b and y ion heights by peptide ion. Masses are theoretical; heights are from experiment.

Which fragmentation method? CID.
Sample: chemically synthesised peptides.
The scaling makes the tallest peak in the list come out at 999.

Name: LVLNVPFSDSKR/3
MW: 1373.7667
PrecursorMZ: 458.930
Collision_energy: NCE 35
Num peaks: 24
175.119 10 y1
195.627 7 y3 2+
213.160 477 b2
253.140 2 y4 2+
296.656 4 y5 2+
303.214 2 y2
326.244 50 b3
370.190 8 y6 2+
390.246 8 y3
440.287 27 b4
505.273 5 y4
525.272 280 y9 2+
539.355 20 b5
581.814 999 y10 2+
592.305 12 y5
631.349 184 y11 2+
636.408 17 b6
739.373 5 y6
783.476 1 b7
836.426 99 y7
870.508 1 b8
935.495 4 y8
985.535 1 b9
1049.537 1 y9

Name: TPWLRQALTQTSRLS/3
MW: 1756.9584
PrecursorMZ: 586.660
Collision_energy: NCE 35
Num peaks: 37
188.121 5 y3 2+
199.108 59 b2
219.134 56 y2
282.161 30 y5 2+
346.190 45 y6 2+
375.235 59 y3
385.187 105 b3
391.719 60 b6 2+
396.714 117 y7 2+
427.238 297 b7 2+
453.256 51 y8 2+
462.267 355 y4
483.780 287 b8 2+
498.271 132 b4
534.303 899 b9 2+
552.804 379 y10 2+
563.315 694 y5
598.333 72 b10 2+
630.855 189 y11 2+
648.857 156 b11 2+
654.372 55 b5
687.397 367 y12 2+
691.373 416 y6
692.373 194 b12 2+
770.423 268 b13 2+
780.436 999 y13 2+
782.431 55 b6
792.421 575 y7
826.965 335 b14 2+
828.963 84 y14 2+
853.468 135 b7
905.505 79 y8
966.552 199 b8
976.542 20 y9
1067.600 65 b9
1104.601 8 y10
1195.658 4 b10

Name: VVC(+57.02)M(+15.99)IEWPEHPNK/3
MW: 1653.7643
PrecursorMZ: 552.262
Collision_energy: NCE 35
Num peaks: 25
199.144 35 b2
248.137 3 y4 2+
261.156 8 y2
358.208 20 y3
359.175 20 b3
361.185 44 y6 2+
454.225 104 y7 2+
495.267 24 y4
506.210 20 b4
518.746 27 y8 2+
575.288 30 y9 2+
619.294 21 b5
624.310 14 y5
648.806 48 y10 2+
649.289 33 b10 2+
721.363 112 y6
728.821 999 y11 2+
748.337 68 b6
778.355 94 y12 2+
907.442 22 y7
934.416 16 b7
1031.469 1 b8
1036.485 7 y8
1149.569 3 y9
1296.604 1 y10